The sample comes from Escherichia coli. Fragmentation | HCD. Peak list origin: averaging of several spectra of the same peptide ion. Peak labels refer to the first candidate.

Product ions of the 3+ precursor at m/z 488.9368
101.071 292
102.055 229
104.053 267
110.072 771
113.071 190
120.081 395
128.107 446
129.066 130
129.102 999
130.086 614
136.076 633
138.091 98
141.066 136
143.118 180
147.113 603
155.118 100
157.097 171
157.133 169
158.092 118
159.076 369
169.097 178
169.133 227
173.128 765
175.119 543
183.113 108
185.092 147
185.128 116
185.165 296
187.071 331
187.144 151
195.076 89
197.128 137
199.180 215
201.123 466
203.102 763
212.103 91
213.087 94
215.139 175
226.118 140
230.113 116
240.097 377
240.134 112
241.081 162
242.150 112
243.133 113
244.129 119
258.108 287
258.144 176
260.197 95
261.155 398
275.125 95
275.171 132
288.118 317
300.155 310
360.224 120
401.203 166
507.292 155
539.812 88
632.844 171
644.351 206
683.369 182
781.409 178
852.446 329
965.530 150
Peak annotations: y1-H2O 129.102; imm(H) 110.072; a2 173.128; y1-NH3 130.086; y1 147.113; b2 201.123; y2 261.155; imm(F) 120.081; y7 852.446; internal-TGE 288.118; internal-GEL 300.155; imm(E) 102.055; y5 644.351; y12++ 683.369; y6 781.409; b3 258.144; y11++ 632.844; internal-TGEL 401.203; y4 507.292; y8 965.530; y3 360.224; y2-NH3 244.129; b3-H2O 240.134; b2-H2O 183.113; y9++ 539.812
Best hit: VTGELIAHHFVNK, firm
Modifications: none | Chemical formula: C67H105N19O18 | Explained intensity: 49% | Backbone bonds with an ion: 12 of 12 | Protein match: ATP-dependent DNA helicase Rep (rep, P09980) | Protein's organism: Escherichia coli | Order not shown by the fragments: none